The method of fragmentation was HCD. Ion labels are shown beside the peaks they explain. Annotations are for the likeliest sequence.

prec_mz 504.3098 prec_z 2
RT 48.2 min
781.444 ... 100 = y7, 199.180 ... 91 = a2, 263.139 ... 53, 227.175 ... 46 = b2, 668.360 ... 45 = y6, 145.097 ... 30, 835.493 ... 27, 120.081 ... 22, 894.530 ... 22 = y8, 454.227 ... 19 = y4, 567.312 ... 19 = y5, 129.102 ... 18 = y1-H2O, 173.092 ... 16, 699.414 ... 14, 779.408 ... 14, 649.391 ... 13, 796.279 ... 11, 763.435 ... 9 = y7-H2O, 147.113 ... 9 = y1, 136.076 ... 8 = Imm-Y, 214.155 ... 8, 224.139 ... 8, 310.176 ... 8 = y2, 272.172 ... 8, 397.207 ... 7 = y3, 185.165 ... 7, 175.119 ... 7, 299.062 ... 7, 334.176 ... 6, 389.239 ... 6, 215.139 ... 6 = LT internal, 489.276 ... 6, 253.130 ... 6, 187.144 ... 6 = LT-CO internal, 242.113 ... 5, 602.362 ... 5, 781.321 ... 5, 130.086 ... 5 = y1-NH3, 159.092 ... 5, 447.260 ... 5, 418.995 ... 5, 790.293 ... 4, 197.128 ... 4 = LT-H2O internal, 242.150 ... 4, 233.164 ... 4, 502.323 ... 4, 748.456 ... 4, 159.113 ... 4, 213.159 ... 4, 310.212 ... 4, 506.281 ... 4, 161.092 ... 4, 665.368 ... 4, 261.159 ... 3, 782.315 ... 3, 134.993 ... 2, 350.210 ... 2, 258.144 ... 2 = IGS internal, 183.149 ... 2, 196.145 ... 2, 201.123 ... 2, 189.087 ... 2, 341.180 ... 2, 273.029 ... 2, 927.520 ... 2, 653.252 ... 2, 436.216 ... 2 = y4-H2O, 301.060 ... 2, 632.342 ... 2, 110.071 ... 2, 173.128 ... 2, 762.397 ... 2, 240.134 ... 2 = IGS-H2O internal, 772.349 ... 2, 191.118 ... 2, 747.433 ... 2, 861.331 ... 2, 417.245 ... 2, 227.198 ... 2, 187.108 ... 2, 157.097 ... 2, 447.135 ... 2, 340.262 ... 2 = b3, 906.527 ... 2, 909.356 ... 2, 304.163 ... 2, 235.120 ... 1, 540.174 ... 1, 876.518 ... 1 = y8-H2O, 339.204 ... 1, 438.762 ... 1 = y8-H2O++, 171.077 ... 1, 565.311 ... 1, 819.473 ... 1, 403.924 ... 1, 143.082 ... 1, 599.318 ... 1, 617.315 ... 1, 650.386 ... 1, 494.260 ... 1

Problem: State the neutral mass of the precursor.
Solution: The m/z less the proton mass (1.00728), all multiplied by 2, is 1006.605 Da.

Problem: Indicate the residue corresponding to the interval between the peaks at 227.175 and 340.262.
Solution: Gap: 113.087 | Match: leucine or isoleucine (L/I) | Residue mass: 113.084

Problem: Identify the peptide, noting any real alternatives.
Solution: ILLTIGSYK
Chance of being right: 99%
Next best: none

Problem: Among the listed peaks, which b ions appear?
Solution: b2 and b3.